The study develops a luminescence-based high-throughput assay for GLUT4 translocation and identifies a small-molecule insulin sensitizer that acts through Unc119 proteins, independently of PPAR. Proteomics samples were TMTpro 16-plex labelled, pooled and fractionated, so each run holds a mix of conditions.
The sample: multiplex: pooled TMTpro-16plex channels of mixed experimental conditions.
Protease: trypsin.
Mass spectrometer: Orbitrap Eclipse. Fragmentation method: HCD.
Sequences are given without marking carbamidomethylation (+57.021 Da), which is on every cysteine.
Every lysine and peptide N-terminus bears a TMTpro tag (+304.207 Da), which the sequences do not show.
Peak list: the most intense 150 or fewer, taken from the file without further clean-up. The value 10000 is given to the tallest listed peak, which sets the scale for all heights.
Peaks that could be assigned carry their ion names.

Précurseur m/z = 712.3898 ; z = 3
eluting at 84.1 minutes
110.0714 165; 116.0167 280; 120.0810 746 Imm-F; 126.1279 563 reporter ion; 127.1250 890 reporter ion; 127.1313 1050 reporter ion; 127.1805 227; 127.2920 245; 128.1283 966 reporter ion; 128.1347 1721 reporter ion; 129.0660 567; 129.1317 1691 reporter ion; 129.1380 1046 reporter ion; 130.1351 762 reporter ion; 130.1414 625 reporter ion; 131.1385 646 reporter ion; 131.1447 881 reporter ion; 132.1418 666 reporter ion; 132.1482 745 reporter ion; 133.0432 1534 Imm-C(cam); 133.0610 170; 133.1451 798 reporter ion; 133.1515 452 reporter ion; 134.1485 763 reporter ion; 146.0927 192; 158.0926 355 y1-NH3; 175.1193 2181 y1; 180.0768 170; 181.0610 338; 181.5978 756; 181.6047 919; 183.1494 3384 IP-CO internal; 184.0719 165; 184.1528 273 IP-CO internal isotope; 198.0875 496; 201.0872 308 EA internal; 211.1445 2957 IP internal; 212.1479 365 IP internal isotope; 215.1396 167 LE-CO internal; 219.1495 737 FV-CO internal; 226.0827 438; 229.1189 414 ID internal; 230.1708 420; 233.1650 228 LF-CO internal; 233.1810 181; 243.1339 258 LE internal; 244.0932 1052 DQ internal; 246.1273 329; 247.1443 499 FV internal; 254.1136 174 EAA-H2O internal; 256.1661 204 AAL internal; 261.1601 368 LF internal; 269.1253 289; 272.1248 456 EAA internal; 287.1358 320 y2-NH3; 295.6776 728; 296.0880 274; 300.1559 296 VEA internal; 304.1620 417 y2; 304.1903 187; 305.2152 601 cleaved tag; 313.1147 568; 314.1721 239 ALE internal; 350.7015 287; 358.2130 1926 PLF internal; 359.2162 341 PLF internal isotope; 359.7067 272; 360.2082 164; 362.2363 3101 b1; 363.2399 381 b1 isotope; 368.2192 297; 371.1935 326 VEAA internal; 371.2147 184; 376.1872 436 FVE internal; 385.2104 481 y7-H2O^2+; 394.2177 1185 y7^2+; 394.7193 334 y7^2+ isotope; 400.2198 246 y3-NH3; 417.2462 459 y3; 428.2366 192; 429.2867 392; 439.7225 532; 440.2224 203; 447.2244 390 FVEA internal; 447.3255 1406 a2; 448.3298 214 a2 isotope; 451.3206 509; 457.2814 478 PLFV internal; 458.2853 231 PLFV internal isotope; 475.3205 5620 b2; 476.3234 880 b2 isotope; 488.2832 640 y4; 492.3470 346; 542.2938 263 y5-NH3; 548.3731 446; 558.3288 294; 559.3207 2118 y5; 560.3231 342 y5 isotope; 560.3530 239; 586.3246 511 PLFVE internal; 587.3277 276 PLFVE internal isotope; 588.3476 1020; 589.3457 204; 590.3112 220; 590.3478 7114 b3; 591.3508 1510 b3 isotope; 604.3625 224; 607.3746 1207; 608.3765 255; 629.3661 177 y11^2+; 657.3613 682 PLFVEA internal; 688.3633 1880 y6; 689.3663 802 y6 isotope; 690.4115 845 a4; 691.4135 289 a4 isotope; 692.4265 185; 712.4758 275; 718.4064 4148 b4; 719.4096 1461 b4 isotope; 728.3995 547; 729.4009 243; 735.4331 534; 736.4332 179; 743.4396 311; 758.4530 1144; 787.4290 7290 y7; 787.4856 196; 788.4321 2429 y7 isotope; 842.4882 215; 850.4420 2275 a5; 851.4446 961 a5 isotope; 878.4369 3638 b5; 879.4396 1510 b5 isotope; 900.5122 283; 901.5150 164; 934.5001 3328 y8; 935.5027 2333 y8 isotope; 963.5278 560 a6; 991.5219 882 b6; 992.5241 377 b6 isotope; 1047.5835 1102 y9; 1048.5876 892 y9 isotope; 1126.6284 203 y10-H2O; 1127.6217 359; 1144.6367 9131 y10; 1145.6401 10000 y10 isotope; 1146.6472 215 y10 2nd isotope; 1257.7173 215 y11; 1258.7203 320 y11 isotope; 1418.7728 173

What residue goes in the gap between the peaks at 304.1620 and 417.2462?
The residue mass of leucine or isoleucine (L/I) is 113.0841, which matches the gap of 113.0842.

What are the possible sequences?
GIDQCIPLFVEAALER
Est. probability: 99%

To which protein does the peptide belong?
Importin-7 (Ipo7, Q9EPL8), residues 753 to 768.